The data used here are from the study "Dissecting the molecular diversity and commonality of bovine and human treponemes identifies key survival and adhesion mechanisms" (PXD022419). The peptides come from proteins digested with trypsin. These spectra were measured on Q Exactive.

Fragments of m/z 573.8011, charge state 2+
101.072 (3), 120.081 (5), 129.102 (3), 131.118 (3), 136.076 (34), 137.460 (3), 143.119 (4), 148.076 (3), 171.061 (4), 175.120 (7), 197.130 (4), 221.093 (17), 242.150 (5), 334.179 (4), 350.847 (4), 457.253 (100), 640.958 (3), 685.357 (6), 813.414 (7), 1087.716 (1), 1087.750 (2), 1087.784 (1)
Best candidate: YGLQIDPNAR
Reliability: very high
Next best: none in contention
Modified residues: none | Formula: C50H79N15O16 | Calculated mass: 1145.5829 Da | Precursor mass error: +4.1 ppm | Explained intensity: 82% | Bonds covered: 5 of 9 | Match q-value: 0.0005 | Stretches of unproven order: Y1-G2, I5-D6, P7-A9
Peak assignments: 101.072 imm Q | 136.076 imm Y | 175.120 y1+ | 221.093 b2+ | 242.150 internal LQ | 334.179 b3+ | 457.253 y4+ | 685.357 y6+ | 813.414 y7+